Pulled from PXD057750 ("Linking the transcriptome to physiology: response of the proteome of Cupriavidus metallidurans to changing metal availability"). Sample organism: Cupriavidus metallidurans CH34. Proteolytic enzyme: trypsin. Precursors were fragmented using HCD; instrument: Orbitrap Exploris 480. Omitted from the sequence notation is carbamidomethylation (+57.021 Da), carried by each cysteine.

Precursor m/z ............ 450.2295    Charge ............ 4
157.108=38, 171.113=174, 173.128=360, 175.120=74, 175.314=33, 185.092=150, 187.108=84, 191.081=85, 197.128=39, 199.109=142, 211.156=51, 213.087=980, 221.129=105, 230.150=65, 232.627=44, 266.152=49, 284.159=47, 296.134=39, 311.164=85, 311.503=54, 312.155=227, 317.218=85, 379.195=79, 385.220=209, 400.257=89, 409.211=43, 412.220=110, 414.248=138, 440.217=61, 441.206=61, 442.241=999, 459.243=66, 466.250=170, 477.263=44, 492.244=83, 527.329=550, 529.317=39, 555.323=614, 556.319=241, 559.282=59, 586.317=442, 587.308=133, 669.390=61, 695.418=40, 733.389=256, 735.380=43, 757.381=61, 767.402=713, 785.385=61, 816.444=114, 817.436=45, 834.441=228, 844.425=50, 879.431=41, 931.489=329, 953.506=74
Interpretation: SIYWSAHHFIPHFR
Certainty: probable, 90%
Error: -0.6 ppm | Backbone bonds with an ion: 5 of 13 | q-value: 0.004 | Protein match: Alcohol dehydrogenase (tsaC, Q1LQL5) | Location: 118-131 | Protein's organism: Cupriavidus metallidurans | Observed mass: 1796.889 Da | Order not fixed by the main ion series: S1-H7, I10-P11, H12-F13
Explained peaks:
157.108  y1-H2O
173.128  a2
175.120  y1
459.243  y3
477.263  y7 2+
669.390  y5
816.444  y6
953.506  y7